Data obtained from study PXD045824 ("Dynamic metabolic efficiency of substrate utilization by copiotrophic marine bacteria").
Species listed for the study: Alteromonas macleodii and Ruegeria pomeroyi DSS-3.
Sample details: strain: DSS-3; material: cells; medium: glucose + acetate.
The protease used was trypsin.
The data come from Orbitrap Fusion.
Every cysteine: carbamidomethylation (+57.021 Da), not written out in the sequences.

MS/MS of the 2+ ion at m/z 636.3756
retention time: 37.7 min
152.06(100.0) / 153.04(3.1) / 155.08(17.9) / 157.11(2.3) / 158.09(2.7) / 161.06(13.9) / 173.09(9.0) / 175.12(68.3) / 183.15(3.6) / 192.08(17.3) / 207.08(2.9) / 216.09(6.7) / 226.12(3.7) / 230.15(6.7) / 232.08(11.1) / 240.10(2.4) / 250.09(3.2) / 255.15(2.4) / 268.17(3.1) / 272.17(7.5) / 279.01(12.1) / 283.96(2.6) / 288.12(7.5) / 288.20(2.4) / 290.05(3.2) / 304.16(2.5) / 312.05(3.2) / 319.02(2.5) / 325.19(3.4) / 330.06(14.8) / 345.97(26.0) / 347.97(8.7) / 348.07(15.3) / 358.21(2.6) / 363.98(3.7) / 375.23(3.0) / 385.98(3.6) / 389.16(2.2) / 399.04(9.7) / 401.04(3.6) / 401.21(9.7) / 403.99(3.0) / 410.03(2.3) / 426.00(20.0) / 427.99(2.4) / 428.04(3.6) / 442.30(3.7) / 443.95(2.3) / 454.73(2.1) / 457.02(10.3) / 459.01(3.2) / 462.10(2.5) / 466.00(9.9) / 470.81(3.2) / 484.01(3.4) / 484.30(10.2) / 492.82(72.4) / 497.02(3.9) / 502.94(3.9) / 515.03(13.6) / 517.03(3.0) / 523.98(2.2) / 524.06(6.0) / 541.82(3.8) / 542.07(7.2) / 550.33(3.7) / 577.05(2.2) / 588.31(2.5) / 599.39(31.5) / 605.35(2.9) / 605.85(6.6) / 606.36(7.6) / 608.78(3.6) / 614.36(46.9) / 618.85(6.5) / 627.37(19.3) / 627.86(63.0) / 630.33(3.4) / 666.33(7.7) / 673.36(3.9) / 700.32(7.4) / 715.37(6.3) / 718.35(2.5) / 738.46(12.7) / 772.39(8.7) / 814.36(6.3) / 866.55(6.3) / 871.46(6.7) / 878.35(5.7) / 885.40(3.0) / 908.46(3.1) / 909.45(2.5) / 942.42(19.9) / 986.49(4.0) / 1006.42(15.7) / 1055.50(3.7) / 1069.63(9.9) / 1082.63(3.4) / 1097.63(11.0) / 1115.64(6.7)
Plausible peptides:
1) TADTKRPLTLR	99%
Modified residues: none
Molecular formula: C54H98N18O17
Theoretical neutral mass: 1270.7357 Da
Error: +0.7 ppm
Share of listed intensity explained: 37%
Cleavages seen: 6 of 10
Protein: Transcriptional regulator, LacI family (SPO3684, Q5LM80)
Location: 2-12
Precursor neutral mass: 1270.737 Da
Residues the ladder does not order: T1-A2, K5-R6, P7-T9
What each peak is: {"b2-H2O": 155.08, "y1-H2O": 157.11, "y1-NH3": 158.09, "b2": 173.09, "y1": 175.12, "b3": 288.12, "y2": 288.20, "b4": 389.16, "y7 2+": 442.30, "y8-NH3 2+": 484.30, "y8 2+": 492.82, "y9-NH3 2+": 541.82, "y9 2+": 550.33, "y5": 599.39, "p-H2O 2+": 627.37, "p-NH3 2+": 627.86, "b6": 673.36, "y6-NH3": 738.46, "y7-NH3": 866.55, "a10": 1069.63, "y9-NH3": 1082.63, "b10": 1097.63}